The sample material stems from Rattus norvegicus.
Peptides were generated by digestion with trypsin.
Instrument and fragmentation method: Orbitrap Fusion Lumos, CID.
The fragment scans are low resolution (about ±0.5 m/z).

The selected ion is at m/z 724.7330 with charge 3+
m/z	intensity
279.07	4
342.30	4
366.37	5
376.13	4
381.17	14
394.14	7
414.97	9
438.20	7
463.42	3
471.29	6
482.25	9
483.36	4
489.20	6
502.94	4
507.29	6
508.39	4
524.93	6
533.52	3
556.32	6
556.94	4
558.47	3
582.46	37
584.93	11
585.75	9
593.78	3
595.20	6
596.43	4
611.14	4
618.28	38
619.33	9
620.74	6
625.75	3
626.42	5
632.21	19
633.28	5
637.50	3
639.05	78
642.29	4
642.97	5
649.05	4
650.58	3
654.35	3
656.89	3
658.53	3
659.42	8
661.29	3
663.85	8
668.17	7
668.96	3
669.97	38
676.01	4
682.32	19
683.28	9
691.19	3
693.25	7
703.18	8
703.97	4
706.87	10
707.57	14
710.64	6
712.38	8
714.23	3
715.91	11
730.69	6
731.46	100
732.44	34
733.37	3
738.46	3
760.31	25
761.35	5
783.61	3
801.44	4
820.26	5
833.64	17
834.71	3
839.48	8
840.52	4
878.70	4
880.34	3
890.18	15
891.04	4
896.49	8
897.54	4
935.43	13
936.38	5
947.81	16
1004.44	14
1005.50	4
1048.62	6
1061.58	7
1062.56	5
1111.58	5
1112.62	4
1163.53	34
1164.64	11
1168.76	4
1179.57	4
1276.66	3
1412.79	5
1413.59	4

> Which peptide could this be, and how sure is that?
- [TMT6plex]-GALFLPPGEGPFPGVIDLF [0.99]

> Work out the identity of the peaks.
  279.07 y2
  376.13 y3-18
  394.14 y3
  414.97 b6^2
  471.29 b3
  489.20 y4-18
  507.29 y4
  584.93 b10^2
  618.28 b4
  619.33 b4 isotope
  706.87 b12^2
  731.46 b5
  732.44 b5 isotope
  760.31 y7
  761.35 y7 isotope
  833.64 b15^2
  890.18 b16^2
  947.81 b17^2
  1004.44 y9
  1005.50 y9 isotope
  1061.58 y10
  1062.56 y10 isotope
  1111.58 b9
  1112.62 b9 isotope
  1412.79 b12
  1413.59 b12 isotope

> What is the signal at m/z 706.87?
The signal at m/z 706.87 corresponds to b12^2, namely the first 12 residues (GALFLPPGEGPF), charge 2+.

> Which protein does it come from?
Bile acid-CoA:amino acid N-acyltransferase (Baat, Q63276), residues 149 to 167.

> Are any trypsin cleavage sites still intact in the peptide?
Missed sites: 0.

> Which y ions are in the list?
y2, y3, y4, y7, y9 and y10.